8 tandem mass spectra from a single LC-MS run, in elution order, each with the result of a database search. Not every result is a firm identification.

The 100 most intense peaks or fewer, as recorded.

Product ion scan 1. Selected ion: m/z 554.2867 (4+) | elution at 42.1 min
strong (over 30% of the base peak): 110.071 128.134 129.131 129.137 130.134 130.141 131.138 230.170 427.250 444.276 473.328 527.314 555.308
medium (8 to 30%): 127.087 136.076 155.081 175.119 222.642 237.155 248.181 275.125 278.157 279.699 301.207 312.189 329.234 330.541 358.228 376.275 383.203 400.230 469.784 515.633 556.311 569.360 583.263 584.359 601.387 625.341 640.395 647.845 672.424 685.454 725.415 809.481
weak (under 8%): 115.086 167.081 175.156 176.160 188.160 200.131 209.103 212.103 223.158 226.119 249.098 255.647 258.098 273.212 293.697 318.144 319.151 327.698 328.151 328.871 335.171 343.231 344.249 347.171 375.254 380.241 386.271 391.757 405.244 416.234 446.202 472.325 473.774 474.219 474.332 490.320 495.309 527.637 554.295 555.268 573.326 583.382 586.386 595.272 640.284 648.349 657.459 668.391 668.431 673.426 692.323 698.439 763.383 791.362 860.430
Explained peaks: y1 376.275, y2 473.328, y3 601.387, y4 672.424, y5 809.481, y5++ 405.244, y6++ 473.774, y9++ 647.845, b1 301.207, b2 358.228, y3-NH3 584.359, b3-H3PO4 427.250, b5-H3PO4 668.391, b6-H3PO4 725.415, a1 273.212, internal GPG 212.103, internal PGY 318.144, internal PGYQ 446.202, internal QHHA 474.219, internal PGYQH 583.263, imm. H 110.071, imm. Y 136.076, whole tag 230.170, reporter ion 128.134, reporter ion 129.131, reporter ion 129.137, reporter ion 130.134, reporter ion 130.141, reporter ion 131.138, y2 isotope 474.332, y9++ isotope 648.349, y4 isotope 673.426
Matches:
- (tmt)-AGS(ph)QLGPGYQHHAQPK(tmt): 0.99
Theoretical neutral mass: 2213.1148 Da; Precursor error: +1.3 ppm; Source protein: Kinesin-like protein KIF23 (KIF23, Q02241); Location: 941-956; Organism: Homo sapiens; Order taken from the database: S3-P7, G8-Q10

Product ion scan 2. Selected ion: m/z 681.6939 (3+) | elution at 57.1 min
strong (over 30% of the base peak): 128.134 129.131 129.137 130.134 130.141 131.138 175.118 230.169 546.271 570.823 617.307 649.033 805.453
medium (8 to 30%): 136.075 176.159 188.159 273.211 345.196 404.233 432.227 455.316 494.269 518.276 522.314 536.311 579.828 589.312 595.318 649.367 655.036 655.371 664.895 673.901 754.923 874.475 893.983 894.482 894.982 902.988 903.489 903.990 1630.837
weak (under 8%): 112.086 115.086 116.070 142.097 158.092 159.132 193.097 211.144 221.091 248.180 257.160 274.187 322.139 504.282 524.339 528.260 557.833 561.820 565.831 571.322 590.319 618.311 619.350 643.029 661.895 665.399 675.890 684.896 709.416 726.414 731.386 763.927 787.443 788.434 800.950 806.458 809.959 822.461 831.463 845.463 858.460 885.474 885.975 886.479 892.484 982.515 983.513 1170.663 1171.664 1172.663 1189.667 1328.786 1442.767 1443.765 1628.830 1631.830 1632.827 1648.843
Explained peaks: y1 175.118, y2 274.187, y4 494.269, y5 595.318, y7 805.453, b1 345.196, b2 432.227, b3 546.271, b4 617.307, b6++ 536.311, y1-NH3 158.092, y2-NH3 257.160, y7-H2O 787.443, y7-NH3 788.434, y8-H3PO4 874.475, y10-H3PO4 1328.786, y10-H3PO4++ 664.895, y13-H3PO4++ 800.950, b3-H2O 528.260, b7-H3PO4++ 570.823, b8-H3PO4++ 619.350, b9-H3PO4++ 675.890, b10-H3PO4++ 726.414, b11-H3PO4++ 754.923, a2 404.233, a3 518.276, a4 589.312, precursor-H3PO4+++ 649.033, internal GY-CO 193.097, internal PL 211.144, internal GY 221.091, internal TGY 322.139, internal PK(tmt) 455.316, imm. R-NH3 112.086, imm. Y 136.075, whole tag 230.169, reporter ion 128.134, reporter ion 129.131, reporter ion 129.137, reporter ion 130.134, reporter ion 130.141, reporter ion 131.138, b7-H3PO4++ isotope 571.322, a4 isotope 590.319, b4 isotope 618.311, precursor-H3PO4+++ isotope 649.367, y10-H3PO4++ isotope 665.399, y7 isotope 806.458
Matches:
- (tmt)-DSNAPK(tmt)S(ph)PLTGYVR: 0.99
Theoretical neutral mass: 2042.0604 Da; Precursor error: -0.2 ppm; Source protein: High mobility group protein 20A (HMG20A, Q9NP66); Location: 99-112; Organism: Homo sapiens; Order taken from the database: P5-K6, P8-L9, G11-Y12

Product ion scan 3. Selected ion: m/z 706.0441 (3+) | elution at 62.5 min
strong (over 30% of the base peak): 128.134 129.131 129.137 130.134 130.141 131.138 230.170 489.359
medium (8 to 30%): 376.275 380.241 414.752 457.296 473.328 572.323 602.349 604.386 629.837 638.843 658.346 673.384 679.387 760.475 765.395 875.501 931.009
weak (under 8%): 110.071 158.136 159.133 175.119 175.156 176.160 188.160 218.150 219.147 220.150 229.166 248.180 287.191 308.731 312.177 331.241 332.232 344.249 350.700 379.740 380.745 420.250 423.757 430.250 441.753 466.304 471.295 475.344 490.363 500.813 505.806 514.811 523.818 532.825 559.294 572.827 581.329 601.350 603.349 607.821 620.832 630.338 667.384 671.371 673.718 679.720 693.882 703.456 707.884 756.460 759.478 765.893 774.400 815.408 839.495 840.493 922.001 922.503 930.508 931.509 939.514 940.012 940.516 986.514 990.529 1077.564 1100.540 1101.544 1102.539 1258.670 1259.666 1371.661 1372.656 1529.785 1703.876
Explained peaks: y1 376.275, y2 489.359, y3 604.386, y4 703.456, y5 760.475, y6 875.501, y7 990.529, y8 1077.564, b1 287.191, b3 759.478, b3++ 380.241, b4-H3PO4++ 414.752, b5-H3PO4++ 471.295, b6-H3PO4++ 514.811, b7-H3PO4++ 572.323, b8-H3PO4 1258.670, b8-H3PO4++ 629.837, b9-H3PO4++ 658.346, b10-H3PO4++ 707.884, b11-H3PO4 1529.785, b11-H3PO4++ 765.395, precursor-H3PO4+++ 673.384, whole tag 230.170, reporter ion 128.134, reporter ion 129.131, reporter ion 129.137, reporter ion 130.134, reporter ion 130.141, reporter ion 131.138, b3++ isotope 380.745, y2 isotope 490.363, b7-H3PO4++ isotope 572.827, b8-H3PO4++ isotope 630.338, precursor-H3PO4+++ isotope 673.718, b11-H3PO4++ isotope 765.893, b8-H3PO4 isotope 1259.666
Matches:
- (tmt)-GK(tmt)DS(ph)LSDDGVDLK(tmt): 0.95
Theoretical neutral mass: 2115.1069 Da; Precursor error: +1.7 ppm; Source protein: Tyrosine-protein kinase Lyn (LYN, P07948); Location: 8-20; Organism: Homo sapiens; Order taken from the database: K2-D3, S4-L5

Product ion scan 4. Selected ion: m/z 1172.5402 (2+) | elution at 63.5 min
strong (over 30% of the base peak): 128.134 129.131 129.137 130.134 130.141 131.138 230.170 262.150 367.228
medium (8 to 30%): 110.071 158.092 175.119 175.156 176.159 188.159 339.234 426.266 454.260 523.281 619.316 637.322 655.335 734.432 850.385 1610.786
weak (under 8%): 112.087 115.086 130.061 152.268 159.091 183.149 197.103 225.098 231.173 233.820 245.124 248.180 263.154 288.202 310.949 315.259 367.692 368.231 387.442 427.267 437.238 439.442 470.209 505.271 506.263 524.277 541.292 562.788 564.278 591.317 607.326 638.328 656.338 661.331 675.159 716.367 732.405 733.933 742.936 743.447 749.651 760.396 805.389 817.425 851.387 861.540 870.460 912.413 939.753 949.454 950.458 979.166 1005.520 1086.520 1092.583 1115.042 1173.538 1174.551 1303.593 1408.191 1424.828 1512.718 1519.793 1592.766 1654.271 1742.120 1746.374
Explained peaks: y1 175.119, y2 262.150, y7 850.385, y8 949.454, y9 1086.520, b1 367.228, b2 454.260, b3 541.292, b4 655.335, y1-NH3 158.092, y2-NH3 245.124, b3-H2O 523.281, b4-H2O 637.322, a1 339.234, a2 426.266, internal PPLE 437.238, imm. H 110.071, imm. R-NH3 112.087, imm. W 159.091, whole tag 230.170, reporter ion 128.134, reporter ion 129.131, reporter ion 129.137, reporter ion 130.134, reporter ion 130.141, reporter ion 131.138, whole tag isotope 231.173, y2 isotope 263.154, b1 isotope 368.231, a2 isotope 427.267, b4-H2O isotope 638.328, b4 isotope 656.338, y7 isotope 851.387, y8 isotope 950.458
Matches:
- (tmt)-HSSNPPLES(ph)HVGWVMDSR: 0.60
- (tmt)-HSS(ph)NPPLESHVGWVMDSR: 0.40
Positional isomers that this scan does not fully resolve.
Source protein: La-related protein 1 (LARP1, Q6PKG0); Location: 822-839; Organism: Homo sapiens

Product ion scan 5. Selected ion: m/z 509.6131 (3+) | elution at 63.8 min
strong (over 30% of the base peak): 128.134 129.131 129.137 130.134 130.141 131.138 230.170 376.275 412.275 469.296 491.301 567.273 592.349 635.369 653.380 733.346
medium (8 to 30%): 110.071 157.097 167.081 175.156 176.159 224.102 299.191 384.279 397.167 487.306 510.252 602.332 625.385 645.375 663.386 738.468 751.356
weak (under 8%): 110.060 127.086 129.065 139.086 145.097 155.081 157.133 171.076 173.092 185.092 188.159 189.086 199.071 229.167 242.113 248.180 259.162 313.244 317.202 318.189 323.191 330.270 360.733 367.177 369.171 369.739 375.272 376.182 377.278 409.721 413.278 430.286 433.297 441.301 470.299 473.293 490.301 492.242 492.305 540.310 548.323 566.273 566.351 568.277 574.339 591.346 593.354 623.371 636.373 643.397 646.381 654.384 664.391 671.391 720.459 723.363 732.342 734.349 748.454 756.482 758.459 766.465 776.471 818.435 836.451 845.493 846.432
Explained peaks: y1 376.275, y2 491.301, y3 592.349, y4 663.386, y5 776.471, b1 397.167, b3 567.273, b5 751.356, y2-H2O 473.293, y3-H2O 574.339, y4-H2O 645.375, y4-H2O++ 323.191, y5-H2O 758.459, y6-H2O 845.493, b2-H3PO4 412.275, b2-H2O 492.242, b3-H3PO4 469.296, b4-H3PO4 566.351, b5-H3PO4 653.380, b5-H2O 733.346, b6-H3PO4 766.465, b6-H2O 846.432, a1 369.171, a5 723.363, internal GP-CO 127.086, internal AT-CO 145.097, internal GP 155.081, internal PS-CO 157.097, internal PS-H2O 167.081, internal AT 173.092, internal PS 185.092, internal GPS-H2O 224.102, internal GPS 242.113, whole tag 230.170, reporter ion 128.134, reporter ion 129.131, reporter ion 129.137, reporter ion 130.134, reporter ion 130.141, reporter ion 131.138, y1 isotope 377.278, b2-H3PO4 isotope 413.278, b3-H3PO4 isotope 470.299, y2 isotope 492.305, b3 isotope 568.277, y3 isotope 593.354, y4-H2O isotope 646.381, b5-H3PO4 isotope 654.384, y4 isotope 664.391, b5-H2O isotope 734.349
Matches:
- (tmt)-S(ph)LGPSLATDK(tmt): 0.99
Theoretical neutral mass: 1525.8159 Da; Precursor error: +1.0 ppm; Source protein: Thioredoxin-related transmembrane protein 1 (TMX1, Q9H3N1); Location: 270-279; Organism: Homo sapiens; Order taken from the database: L2-G3, P4-S5

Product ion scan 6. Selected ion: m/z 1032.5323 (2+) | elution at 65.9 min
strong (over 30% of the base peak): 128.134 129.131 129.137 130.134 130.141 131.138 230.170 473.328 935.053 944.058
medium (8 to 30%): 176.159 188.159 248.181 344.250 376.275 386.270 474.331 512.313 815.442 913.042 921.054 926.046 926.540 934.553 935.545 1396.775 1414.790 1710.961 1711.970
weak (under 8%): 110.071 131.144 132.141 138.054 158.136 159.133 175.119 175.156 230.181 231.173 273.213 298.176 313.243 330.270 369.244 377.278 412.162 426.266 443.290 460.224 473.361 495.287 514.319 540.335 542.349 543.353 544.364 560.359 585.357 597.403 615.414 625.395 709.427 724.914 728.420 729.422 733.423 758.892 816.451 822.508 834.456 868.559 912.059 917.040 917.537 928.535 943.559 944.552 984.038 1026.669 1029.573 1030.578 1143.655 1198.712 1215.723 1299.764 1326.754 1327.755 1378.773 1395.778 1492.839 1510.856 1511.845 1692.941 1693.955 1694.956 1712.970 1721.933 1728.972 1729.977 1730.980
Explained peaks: y1 376.275, y2 473.328, b1 386.270, b2 443.290, y3-H3PO4 542.349, y5-H3PO4 728.420, y6-H3PO4 815.442, y7-H3PO4 928.535, y8-H3PO4 1029.573, b2-NH3 426.266, b3-H3PO4 512.313, b4-H3PO4 625.395, b11-H3PO4 1326.754, whole tag 230.170, reporter ion 128.134, reporter ion 129.131, reporter ion 129.137, reporter ion 130.134, reporter ion 130.141, reporter ion 131.138, reporter ion 131.144, reporter ion isotope 132.141, whole tag isotope 231.173, y1 isotope 377.278, y2 isotope 474.331, y3-H3PO4 isotope 543.353, y5-H3PO4 isotope 729.422, y6-H3PO4 isotope 816.451, y8-H3PO4 isotope 1030.578, b11-H3PO4 isotope 1327.755
Matches:
- (tmt)-RGS(ph)LTLTISGES(ph)PK(tmt): 0.75
- (tmt)-RGSLT(ph)LTISGES(ph)PK(tmt): 0.20
Positional isomers that this scan does not fully resolve.
Source protein: Protein FAM83H (FAM83H, Q6ZRV2); Location: 934-947; Organism: Homo sapiens

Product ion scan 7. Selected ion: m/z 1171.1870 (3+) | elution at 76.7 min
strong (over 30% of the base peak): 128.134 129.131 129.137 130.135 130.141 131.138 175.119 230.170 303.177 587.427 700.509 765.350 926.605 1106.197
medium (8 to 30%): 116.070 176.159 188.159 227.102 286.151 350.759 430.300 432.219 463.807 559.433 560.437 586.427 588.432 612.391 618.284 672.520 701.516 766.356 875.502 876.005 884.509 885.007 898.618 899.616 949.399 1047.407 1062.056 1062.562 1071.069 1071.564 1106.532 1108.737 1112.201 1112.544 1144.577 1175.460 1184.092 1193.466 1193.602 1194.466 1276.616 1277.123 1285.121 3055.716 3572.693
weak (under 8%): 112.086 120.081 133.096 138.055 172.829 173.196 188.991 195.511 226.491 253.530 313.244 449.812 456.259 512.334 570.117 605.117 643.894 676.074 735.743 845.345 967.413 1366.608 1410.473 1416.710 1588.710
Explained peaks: y1 175.119, y2 303.177, y3 432.219, y5 618.284, y6 765.350, b1 587.427, b2 700.509, b2++ 350.759, b4 926.605, b4++ 463.807, b5++ 512.334, b7++ 612.391, y2-NH3 286.151, y8-H3PO4 949.399, y10-H3PO4 1193.466, b11-H3PO4++ 875.502, b14-H3PO4++ 1062.056, b16-H3PO4++ 1184.092, a1 559.433, a2 672.520, internal PE 227.102, imm. R-NH3 112.086, imm. F 120.081, whole tag 230.170, reporter ion 128.134, reporter ion 129.131, reporter ion 129.137, reporter ion 130.135, reporter ion 130.141, reporter ion 131.138, a1 isotope 560.437, b1 isotope 588.432, b2 isotope 701.516, y6 isotope 766.356, b11-H3PO4++ isotope 876.005, b14-H3PO4++ isotope 1062.562, y10-H3PO4 isotope 1194.466
Matches:
- (tmt)-K(tmt)LPEPLSWRS(ph)DEEDEDS(ph)DFGEEQR: 0.95
- (tmt)-K(tmt)LPEPLS(ph)WRSDEEDEDS(ph)DFGEEQR: 0.05
Positional isomers that this scan does not fully resolve.
Theoretical neutral mass: 3510.5271 Da; Precursor error: +3.4 ppm; Source protein: Glycerol-3-phosphate acyltransferase 1, mitochondrial (GPAM, Q9HCL2); Location: 679-702; Organism: Homo sapiens; Order taken from the database: P3-E4, L6-S7, W8-D18, G20-E21

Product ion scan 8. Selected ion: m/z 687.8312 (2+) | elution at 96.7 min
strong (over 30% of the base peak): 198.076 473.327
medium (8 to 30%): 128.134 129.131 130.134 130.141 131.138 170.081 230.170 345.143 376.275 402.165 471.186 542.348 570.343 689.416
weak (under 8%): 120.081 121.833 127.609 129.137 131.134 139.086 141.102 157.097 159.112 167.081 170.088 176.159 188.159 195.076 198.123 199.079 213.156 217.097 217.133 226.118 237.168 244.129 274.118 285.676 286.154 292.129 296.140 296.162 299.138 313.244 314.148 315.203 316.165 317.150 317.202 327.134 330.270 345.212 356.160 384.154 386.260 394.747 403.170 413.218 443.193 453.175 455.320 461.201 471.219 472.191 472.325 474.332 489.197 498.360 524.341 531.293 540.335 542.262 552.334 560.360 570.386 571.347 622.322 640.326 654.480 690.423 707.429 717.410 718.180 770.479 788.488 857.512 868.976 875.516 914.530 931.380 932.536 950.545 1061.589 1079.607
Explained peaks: y1 376.275, y2 473.327, y3 640.326, y2-H2O 455.320, y3-H3PO4 542.348, y3-H2O 622.322, whole tag 230.170, reporter ion 128.134, reporter ion 129.131, reporter ion 129.137, reporter ion 130.134, reporter ion 130.141, reporter ion 131.134, reporter ion 131.138, y2 isotope 474.332
Matches:
- (tmt)-S(ph)PGPSS(ph)PK(tmt): 0.45
- (tmt)-S(ph)PGPS(ph)SPK(tmt): 0.40
- (tmt)-SPGPS(ph)S(ph)PK(tmt): 0.05
Positional isomers that this scan does not fully resolve.
Source protein: LIM domain kinase 2 (LIMK2, P53671); Location: 293-300; Organism: Homo sapiens

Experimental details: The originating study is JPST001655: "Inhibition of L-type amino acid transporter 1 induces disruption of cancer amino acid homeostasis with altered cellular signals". Derived from Homo sapiens. Conditions of this sample: material: biliary tract cancer cells; strain: KKU-213; time: 30 min; extract: Fe(III)-IMAC phosphopeptide enrichment. Digested with trypsin. Instrument used: Q Exactive.